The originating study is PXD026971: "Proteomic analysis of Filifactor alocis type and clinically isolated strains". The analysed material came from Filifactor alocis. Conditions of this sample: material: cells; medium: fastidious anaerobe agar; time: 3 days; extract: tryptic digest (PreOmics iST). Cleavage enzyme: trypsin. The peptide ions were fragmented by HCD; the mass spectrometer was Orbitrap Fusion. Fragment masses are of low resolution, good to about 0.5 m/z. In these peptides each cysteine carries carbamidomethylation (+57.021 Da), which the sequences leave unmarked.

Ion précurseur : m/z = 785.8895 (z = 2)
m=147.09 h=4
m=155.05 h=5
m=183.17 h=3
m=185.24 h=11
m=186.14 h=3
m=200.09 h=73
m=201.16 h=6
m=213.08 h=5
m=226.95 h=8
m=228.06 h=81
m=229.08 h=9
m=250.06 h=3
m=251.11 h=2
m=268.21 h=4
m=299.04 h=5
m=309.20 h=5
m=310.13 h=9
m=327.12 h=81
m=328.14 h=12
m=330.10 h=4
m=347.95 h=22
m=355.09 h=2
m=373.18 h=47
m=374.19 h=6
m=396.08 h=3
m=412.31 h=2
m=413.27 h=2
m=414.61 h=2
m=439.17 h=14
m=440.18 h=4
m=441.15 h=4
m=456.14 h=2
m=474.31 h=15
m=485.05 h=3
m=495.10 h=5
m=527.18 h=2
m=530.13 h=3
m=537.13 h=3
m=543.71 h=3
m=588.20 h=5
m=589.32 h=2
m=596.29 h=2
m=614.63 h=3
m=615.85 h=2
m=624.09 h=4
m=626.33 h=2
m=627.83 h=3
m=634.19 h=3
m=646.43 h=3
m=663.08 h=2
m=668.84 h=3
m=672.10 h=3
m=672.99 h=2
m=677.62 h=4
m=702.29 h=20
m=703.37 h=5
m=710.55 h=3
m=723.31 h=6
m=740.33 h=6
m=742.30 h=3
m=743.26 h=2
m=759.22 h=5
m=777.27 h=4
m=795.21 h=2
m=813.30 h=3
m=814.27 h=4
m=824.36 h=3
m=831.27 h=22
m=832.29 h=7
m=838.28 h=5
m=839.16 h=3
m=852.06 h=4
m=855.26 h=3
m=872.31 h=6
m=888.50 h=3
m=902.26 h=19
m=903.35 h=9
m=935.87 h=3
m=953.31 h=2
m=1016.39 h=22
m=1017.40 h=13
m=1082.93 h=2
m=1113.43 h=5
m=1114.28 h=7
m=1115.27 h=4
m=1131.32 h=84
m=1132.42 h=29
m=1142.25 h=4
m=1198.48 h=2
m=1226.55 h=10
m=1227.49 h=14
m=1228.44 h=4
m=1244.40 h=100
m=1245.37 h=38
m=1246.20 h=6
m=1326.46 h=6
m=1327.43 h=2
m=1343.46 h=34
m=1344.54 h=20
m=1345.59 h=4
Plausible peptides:
  NLVLDNAENNTPEK (prob. 0.99)
PTMs: none
Calculated mass: 1569.7635 Da
Error: +0.6 ppm
Matched intensity: 75%
Bond coverage: 11 of 13
Taxon: Filifactor alocis
Order taken from the database: N1-L2, P12-E13
Assignments:
mz,ion
147.09,y1
200.09,a2
228.06,b2
299.04,a3
309.20,b3-H2O
310.13,b3-NH3
327.12,b3
355.09,y3-H2O
373.18,y3
374.19,y3 M+1
412.31,a4
456.14,y4-H2O
474.31,y4
527.18,a5
588.20,y5
589.32,y5 M+1
702.29,y6
703.37,y6 M+1
723.31,b7-NH3
740.33,b7
813.30,y7-H2O
814.27,y7-NH3
831.27,y7
832.29,y7 M+1
902.26,y8
903.35,y8 M+1
1016.39,y9
1017.40,y9 M+1
1113.43,y10-H2O
1131.32,y10
1132.42,y10 M+1
1198.48,b11
1226.55,y11-H2O
1227.49,y11-NH3
1228.44,y11-NH3 M+1
1244.40,y11
1245.37,y11 M+1
1343.46,y12
1344.54,y12 M+1